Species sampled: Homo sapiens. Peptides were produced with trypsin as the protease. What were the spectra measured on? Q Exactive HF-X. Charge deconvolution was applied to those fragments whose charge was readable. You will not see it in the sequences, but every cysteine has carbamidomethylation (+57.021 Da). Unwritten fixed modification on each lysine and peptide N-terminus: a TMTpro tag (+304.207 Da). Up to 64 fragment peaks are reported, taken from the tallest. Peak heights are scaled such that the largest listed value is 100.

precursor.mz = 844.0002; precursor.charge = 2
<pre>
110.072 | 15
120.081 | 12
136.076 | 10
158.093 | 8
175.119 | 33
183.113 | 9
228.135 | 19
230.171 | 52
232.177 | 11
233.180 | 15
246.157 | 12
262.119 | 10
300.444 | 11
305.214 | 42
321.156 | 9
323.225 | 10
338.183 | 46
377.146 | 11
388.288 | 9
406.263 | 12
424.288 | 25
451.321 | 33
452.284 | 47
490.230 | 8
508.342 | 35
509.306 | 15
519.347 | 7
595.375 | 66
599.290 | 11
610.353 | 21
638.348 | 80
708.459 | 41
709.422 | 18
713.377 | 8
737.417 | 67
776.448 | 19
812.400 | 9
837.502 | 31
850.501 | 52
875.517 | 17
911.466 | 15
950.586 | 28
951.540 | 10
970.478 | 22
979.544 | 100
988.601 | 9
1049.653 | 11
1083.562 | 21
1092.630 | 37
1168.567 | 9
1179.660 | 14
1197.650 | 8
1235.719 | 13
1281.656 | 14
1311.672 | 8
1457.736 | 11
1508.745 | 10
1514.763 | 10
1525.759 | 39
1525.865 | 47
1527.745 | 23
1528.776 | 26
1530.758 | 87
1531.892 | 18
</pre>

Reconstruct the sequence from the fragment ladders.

Converting the precursor at m/z 844.0002 (2+) to neutral mass gives 1685.986 Da.

y series, read from the C-terminus, starting from water plus a proton (19.018):
y1 451.321: +432.303 = K(+304.21)
y2 508.342: +57.021 = G
y3 595.375: +87.033 = S
y4 708.459: +113.084 = L/I
y5 837.502: +129.043 = E
y6 950.586: +113.084 = L/I
y7 1049.653: +99.067 = V
y 1235.719: +186.066 = a gap consistent with W, or A + D, or E + G
Beyond the last y ion, up to the whole peptide (MH+): 451.27 = F with the terminal +304.21

b ladder (N-terminus first), start = proton (1.007):
b1 452.284: +451.277 = F with the terminal +304.21
b2 509.306: +57.022 = G
b3 638.348: +129.042 = E
b4 737.417: +99.069 = V
b5 850.501: +113.084 = L/I
b6 979.544: +129.043 = E
b7 1092.630: +113.086 = L/I
b8 1179.660: +87.030 = S
Last b ion to MH+ minus water: 489.32 = a gap consistent with G + K(+304.21)

matched_peptide = FGEVLEISGK; calculated_mass = 1685.985 Da. The steps do not tell L from I, so the letters chosen there are not shown by the ladders.

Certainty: almost certain
Labelled peaks: y1 451.321; y2 508.342; y3 595.375; y4 708.459; y5 837.502; y6 950.586; y7 1049.653; y9 1235.719; b1 452.284; b2 509.306; b3 638.348; b4 737.417; b5 850.501; b6 979.544; b7 1092.630; b8 1179.660; a1 424.288; a3 610.353; a4 709.422; Imm-F 120.081; intact tag 305.214